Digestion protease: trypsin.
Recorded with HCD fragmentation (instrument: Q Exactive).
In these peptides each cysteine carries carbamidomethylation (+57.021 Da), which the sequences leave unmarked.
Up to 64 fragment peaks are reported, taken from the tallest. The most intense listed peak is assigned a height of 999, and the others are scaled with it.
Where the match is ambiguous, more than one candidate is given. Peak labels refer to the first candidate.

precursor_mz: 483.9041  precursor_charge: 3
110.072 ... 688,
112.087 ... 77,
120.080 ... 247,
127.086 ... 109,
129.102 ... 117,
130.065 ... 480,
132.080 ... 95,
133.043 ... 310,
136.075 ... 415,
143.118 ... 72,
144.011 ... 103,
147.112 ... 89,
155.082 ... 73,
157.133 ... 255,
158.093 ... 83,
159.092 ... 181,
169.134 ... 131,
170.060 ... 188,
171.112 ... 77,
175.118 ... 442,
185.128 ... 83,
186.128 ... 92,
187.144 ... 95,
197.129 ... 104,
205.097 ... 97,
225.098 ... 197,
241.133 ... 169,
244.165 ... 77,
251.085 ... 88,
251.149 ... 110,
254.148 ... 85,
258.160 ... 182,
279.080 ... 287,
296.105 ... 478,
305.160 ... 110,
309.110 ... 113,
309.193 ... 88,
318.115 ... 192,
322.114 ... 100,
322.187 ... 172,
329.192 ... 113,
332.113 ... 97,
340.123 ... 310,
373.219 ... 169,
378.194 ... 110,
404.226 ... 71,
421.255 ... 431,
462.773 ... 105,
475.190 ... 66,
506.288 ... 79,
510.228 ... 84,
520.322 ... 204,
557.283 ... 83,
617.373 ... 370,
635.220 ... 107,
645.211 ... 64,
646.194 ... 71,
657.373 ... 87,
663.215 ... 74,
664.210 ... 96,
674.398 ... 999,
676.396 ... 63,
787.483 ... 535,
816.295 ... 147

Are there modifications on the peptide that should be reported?
The answer is no.

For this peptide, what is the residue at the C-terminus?
Arginine, R.

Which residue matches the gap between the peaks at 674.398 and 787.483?
A difference of 113.085 is observed; it matches leucine or isoleucine (L/I), residue mass 113.084.

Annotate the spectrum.
175.118 is y1 +R; 322.187 is y2 +F; 421.255 is y3 +V; 520.322 is y4 +V; 617.373 is y5 +P; 309.193 is y5²⁺; 674.398 is y6 +G; 787.483 is y7 +L; 462.773 is y8²⁺ +H; 506.288 is y9²⁺ +S; 663.215 is b5; 332.113 is b5²⁺; 158.093 is y1-NH3; 305.160 is y2-NH3; 404.226 is y3-NH3; 657.373 is y6-NH3; 329.192 is y6-NH3²⁺; 645.211 is b5-H2O; 133.043 is a1; 296.105 is a2; 635.220 is a5; 127.086 is internal-GP-CO; 143.118 is internal-LG-CO; 155.082 is internal-GP; 169.134 is internal-PV-CO; 171.112 is internal-LG; 197.129 is internal-PV; 225.098 is internal-SH; 251.149 is internal-HL; 254.148 is internal-GPV; 322.114 is internal-DSH-H2O; 340.123 is internal-DSH; 110.072 is imm H; 112.087 is imm R-NH3; 120.080 is imm F; 136.075 is imm Y

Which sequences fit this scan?
* CYDSHLGPVVFR (secure)

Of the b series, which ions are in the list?
b5.

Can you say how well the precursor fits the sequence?
The theoretical value, m/z 483.9030, yields a relative error of +2.3 ppm.

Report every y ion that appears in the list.
y1, y2, y3, y4, y5, y6, y7, y8 and y9.

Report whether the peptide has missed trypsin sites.
It has none.